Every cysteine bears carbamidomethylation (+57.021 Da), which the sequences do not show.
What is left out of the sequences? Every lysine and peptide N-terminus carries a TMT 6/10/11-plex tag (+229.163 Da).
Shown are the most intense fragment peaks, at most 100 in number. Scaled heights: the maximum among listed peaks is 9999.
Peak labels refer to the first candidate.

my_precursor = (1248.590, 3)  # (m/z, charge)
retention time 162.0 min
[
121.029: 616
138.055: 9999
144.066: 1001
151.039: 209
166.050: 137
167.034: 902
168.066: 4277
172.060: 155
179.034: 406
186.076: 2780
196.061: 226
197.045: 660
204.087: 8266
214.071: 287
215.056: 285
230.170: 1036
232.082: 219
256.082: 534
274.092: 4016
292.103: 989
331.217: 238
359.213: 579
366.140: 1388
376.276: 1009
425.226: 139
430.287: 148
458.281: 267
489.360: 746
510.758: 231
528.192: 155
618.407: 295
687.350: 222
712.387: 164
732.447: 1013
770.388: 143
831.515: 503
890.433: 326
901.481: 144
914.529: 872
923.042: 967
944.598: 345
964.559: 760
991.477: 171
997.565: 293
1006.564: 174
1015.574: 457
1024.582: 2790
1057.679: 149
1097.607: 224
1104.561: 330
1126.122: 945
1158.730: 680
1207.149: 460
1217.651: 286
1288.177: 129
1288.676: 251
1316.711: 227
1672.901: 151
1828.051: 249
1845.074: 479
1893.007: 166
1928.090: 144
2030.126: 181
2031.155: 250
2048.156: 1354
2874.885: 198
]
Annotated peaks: y1 +K at 376.28; y2 +L at 489.36; y3 +E at 618.41; y4 +N at 732.45; y5 +V at 831.52; y6 +L at 944.60; y7 +L at 1057.68; y8 +T at 1158.73; b1 +E at 359.21; b2 +V at 458.28; b4 +ND at 687.35; b6 +TL at 901.48; b5-H2O at 770.39; a1 at 331.22; a2 at 430.29; HexNAc fragment oxonium at 138.06; HexNAc fragment oxonium at 144.07; HexNAc-2H2O oxonium at 168.07; HexNAc-H2O oxonium at 186.08; HexNAc oxonium at 204.09; NeuAc-H2O oxonium at 274.09; NeuAc oxonium at 292.10; HexHexNAc oxonium at 366.14; Hex2HexNAc oxonium at 528.19; Y0++ at 923.04; Y1++ at 1024.58; Y1+Fuc++ at 1097.61; Y2++ at 1126.12; Y3++ at 1207.15; Y4++ at 1288.18; Y0 at 1845.07; Y1 at 2048.16; cleaved tag at 230.17; Y4++ M+1 at 1288.68
Putative peptide: EVN(HexNAc4Hex4Fuc1NeuAc1)DTLLVNELK as its M+1 isotope
Estimated probability: 0.90
Other contenders: nothing close
Mods: an N-glycan of composition HexNAc4Hex4Fuc1NeuAc1 on N3; Molecular formula: C149[13C]8H262N22[15N]2O78; Calculated monoisotopic mass: 3741.7482 Da; Intensity explained: 82%; Backbone bonds with an ion: 10 of 11; From protein: Periostin (POSTN, Q15063); Protein positions: 597-608; Measured neutral mass: 3742.748 Da (M+1 peak); Order not shown by the fragments: N3-D4

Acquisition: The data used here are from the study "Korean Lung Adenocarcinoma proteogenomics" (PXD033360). The sample under study is from Homo sapiens. Sample conditions: material: lung tissue; clinical group: never-smoker lung adenocarcinoma without EGFR or ALK alteration; extract: tryptic peptides, high-pH reversed-phase fraction, global proteome; fraction: 1. Digestion protease: trypsin. Spectra from Q Exactive, fragmentation method HCD.